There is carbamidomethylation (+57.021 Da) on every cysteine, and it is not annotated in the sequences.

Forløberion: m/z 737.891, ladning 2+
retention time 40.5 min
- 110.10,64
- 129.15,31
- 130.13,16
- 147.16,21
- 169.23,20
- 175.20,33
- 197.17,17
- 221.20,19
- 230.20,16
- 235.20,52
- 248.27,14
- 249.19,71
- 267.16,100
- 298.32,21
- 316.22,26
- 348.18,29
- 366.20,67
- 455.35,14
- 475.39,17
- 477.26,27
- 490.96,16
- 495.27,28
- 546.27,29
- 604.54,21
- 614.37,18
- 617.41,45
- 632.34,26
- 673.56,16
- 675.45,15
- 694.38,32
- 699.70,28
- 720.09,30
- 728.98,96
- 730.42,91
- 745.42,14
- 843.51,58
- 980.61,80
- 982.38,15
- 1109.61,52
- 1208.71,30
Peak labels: y1 +R at 175.20, y4 +QAT at 475.39, y5 +A at 546.27, y6 +A at 617.41, y7 +L at 730.42, y8 +I at 843.51, y9 +H at 980.61, y9^2 at 490.96, y10 +E at 1109.61, y11 +V at 1208.71, y12^2 +H at 673.56, b2 +EH at 267.16, b3 +V at 366.20, b4 +E at 495.27, b5 +H at 632.34, b6 +I at 745.42, b2-H2O at 249.19, b3-H2O at 348.18, b4-H2O at 477.26, b5-H2O at 614.37, precursor-H2O^2 at 728.98, imm(H) at 110.10
Proposed sequence: EHVEHILAAQATR (99%)
Mods: none | Molecular formula: C63H103N21O20 | Calculated mass: 1473.7688 Da | Explained intensity: 71% | Bonds covered: 10 of 12 | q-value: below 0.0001 | Stretches of unproven order: Q10-T12

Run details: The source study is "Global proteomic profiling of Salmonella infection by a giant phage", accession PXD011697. This sample is of Salmonella phage SPN3US origin. Sample details: material: cells; medium: M9CA medium with glucose. Protease for the digest: trypsin. Acquisition was done on Orbitrap Fusion Lumos. Fragment m/z values are accurate only to about 0.5.